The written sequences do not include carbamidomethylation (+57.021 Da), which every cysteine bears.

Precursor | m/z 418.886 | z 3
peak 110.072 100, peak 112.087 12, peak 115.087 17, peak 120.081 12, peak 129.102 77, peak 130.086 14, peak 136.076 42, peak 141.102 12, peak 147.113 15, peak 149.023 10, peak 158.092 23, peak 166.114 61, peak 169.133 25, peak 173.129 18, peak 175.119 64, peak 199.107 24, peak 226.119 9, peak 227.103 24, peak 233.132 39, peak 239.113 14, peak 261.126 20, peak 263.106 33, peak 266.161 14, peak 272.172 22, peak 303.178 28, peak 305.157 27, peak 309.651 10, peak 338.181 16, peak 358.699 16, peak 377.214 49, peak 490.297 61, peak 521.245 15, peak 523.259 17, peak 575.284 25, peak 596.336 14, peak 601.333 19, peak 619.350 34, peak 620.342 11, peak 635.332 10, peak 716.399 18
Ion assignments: 175.12 = y(1) +R, 377.21 = y(3) +TT, 490.30 = y(4) +I, 619.35 = y(5) +E, 716.40 = y(6) +P, 358.70 = y(6)++, 266.16 = b(2) +HK, 158.09 = y(1)-NH3, 601.33 = y(5)-H2O, 521.25 = b(5)-H2O, 261.13 = b(5)-H2O++, 309.65 = b(6)-H2O++, 199.11 = internal-TP, 227.10 = internal-PE, 110.07 = Imm-H, 112.09 = Imm-R-NH3
Putative peptide: HKDGTPEITTR
Confidence in the match: confident
Modified residues: none; Elemental formula: C52H87N17O19; Calculated monoisotopic mass: 1253.6364 Da; Share of listed intensity explained: 47%; Cleavages seen: 6 of 10; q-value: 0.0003; From protein: tRNA ligase (NCU04410, Q7RZ64); Residues: 103-113; Protein's organism: Neurospora crassa; Neutral mass: 1253.636 Da; Residues whose order the peaks leave open: H1-K2, D3-T5

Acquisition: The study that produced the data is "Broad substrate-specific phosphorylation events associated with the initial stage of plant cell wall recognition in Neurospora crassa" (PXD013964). The sample originates from Neurospora crassa. The protein sample was treated with trypsin for digestion. What were the spectra measured on? Q Exactive.